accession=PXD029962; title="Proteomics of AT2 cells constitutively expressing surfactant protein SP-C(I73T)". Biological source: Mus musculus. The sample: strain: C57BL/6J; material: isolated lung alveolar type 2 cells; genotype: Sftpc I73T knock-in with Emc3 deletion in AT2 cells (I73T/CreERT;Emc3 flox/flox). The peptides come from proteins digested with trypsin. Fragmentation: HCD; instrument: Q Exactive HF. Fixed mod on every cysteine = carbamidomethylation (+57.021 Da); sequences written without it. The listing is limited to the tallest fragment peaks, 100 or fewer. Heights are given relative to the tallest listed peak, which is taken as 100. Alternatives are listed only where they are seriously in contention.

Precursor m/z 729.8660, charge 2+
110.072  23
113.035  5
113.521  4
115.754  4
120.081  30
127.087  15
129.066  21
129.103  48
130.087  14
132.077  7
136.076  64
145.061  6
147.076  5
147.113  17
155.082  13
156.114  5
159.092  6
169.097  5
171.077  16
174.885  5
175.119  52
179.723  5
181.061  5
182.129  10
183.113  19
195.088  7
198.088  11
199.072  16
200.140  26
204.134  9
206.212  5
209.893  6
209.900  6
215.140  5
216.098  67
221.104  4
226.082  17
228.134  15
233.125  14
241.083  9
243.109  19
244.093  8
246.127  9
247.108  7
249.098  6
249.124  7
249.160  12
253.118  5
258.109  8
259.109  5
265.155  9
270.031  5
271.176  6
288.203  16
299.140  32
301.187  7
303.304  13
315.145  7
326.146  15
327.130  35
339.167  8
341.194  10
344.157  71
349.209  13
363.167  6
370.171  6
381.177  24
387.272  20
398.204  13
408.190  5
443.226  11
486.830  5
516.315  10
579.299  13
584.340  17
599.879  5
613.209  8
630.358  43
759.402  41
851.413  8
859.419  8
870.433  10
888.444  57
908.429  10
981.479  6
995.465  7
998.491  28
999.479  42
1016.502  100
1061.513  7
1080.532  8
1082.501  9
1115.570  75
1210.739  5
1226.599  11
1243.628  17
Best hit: TNQVQEENEVLR - 99%
Mods: none
Molecular formula: C59H99N19O24
Calculated monoisotopic mass: 1457.7110 Da
Precursor error: +4.4 ppm
Matched intensity: 53%
Bond coverage: 10 of 11
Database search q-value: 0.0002
Protein match: WD repeat-containing protein 91 (Wdr91, Q7TMQ7)
Species: Mus musculus
Order not shown by the fragments: T1-N2
Assigned peaks:
175.119: y1
288.203: y2
387.272: y3
516.315: y4
630.358: y5
759.402: y6
888.444: y7
1016.502: y8
1115.570: y9
1243.628: y10
216.098: b2
344.157: b3
443.226: b4
271.176: y2-NH3
870.433: y7-H2O
998.491: y8-H2O
999.479: y8-NH3
1226.599: y10-NH3
198.088: b2-H2O
199.072: b2-NH3
326.146: b3-H2O
327.130: b3-NH3
200.140: int(QV-CO)
226.082: int(EN-H2O)
228.134: int(QV)
243.109: int(NQ)
244.093: int(EN)
258.109: int(QE)